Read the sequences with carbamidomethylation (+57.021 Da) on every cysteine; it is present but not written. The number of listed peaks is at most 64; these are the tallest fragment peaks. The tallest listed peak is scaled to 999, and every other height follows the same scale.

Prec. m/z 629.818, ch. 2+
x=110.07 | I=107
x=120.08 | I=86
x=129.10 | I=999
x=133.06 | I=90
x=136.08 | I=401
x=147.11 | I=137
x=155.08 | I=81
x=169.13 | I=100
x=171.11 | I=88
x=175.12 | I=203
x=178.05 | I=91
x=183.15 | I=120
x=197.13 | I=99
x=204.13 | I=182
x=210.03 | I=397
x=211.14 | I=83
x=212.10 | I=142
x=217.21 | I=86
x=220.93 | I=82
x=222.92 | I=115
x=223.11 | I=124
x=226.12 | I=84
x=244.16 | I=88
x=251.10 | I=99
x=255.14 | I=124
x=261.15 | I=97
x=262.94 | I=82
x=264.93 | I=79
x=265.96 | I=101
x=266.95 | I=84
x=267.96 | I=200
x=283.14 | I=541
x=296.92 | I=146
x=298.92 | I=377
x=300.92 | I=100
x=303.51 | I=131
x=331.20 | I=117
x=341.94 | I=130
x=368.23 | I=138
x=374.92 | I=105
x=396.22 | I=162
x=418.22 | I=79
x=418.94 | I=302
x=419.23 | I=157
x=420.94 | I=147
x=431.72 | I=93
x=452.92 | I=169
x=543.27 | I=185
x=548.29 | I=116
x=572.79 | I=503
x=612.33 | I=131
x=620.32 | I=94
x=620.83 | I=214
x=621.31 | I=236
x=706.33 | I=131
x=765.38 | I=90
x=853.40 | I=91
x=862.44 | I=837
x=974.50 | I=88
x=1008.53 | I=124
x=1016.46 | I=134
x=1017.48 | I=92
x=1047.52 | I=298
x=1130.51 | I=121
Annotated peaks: 120.08: Imm-F | 129.10: y1-18 | 136.08: Imm-Y | 147.11: y1 | 226.12: b2-17 | 244.16: y2 | 331.20: y3 | 543.27: y5 | 706.33: y6 | 853.40: y7 | 1016.46: y8 | 1130.51: y9
Proposed sequence: KNYFYPDSPK (probable, 90%)
Modifications: none | Formula: C60H83N13O17 | Backbone bonds with an ion: 8 of 9 | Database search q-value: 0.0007 | Measured neutral mass: 1257.621 Da

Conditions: The sample comes from Cohnella sp. A xanthan-degrading Cohnella sp. isolate from spoiled food thickener was grown on LB, glucose mineral medium or xanthan mineral medium. Culture supernatant secretomes (three biological replicates per medium) were compared by label-free proteomics to find xanthan-induced enzymes, leading to the xanthanase CspXan9 and its novel CBM66 xanthan-binding module. Experimental condition: strain: 56 VKM B-36720; genome: JAZDQE000000000; material: culture supernatant (secretome); extract: in-gel tryptic digest. The protease used was trypsin. Recorded with HCD fragmentation (instrument: Q Exactive HF).